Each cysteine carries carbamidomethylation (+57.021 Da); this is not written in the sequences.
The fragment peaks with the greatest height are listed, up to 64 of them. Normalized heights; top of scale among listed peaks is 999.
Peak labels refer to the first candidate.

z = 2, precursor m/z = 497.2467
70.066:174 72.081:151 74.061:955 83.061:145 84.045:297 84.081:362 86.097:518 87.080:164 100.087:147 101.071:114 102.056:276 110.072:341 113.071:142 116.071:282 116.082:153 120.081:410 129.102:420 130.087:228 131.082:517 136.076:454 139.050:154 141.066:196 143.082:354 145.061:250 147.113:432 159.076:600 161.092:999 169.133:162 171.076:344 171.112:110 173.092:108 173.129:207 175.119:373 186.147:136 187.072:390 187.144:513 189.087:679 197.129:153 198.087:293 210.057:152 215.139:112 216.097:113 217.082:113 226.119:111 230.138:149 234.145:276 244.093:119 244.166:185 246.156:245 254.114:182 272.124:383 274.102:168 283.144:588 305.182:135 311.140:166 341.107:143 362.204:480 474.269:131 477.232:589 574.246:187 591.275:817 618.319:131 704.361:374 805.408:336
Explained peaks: 147.11 [y1 +K], 234.15 [y2 +S], 305.18 [y3 +A], 362.20 [y4 +G], 477.23 [y5 +D], 591.28 [y6 +N], 704.36 [y7 +L], 805.41 [y8 +T], 189.09 [b2 +TS], 129.10 [y1-18], 130.09 [y1-17], 574.25 [y6-17], 171.08 [b2-18], 272.12 [b3-18], 74.06 [a1], 161.09 [a2], 131.08 [int(AS-28)], 141.07 [int(AS-18)], 159.08 [int(AS)], 187.14 [int(TL-28)], 197.13 [int(TL-18)], 198.09 [int(GAS-18)], 215.14 [int(TL)], 216.10 [int(GAS)], 244.09 [int(DGA)], 84.08 [immonium K-17], 86.10 [immonium L/I]
Best hit: TSTLNDGASK (0.99)
Molecular formula: C39H68N12O18; Precursor mass error: +1.4 ppm; Share of listed intensity explained: 58%; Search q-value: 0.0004; Protein: Putative succinate dehydrogenase [ubiquinone] cytochrome b small subunit, mitochondrial (sdhd-1, O62215); Termini: one end was not made by the enzyme; Order not shown by the fragments: T1-S2

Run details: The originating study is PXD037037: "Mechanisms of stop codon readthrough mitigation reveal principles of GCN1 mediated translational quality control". Organisms in this study: Caenorhabditis elegans and Homo sapiens. Digestion enzyme: trypsin. Mass spectrometer Q Exactive HF, fragmentation HCD.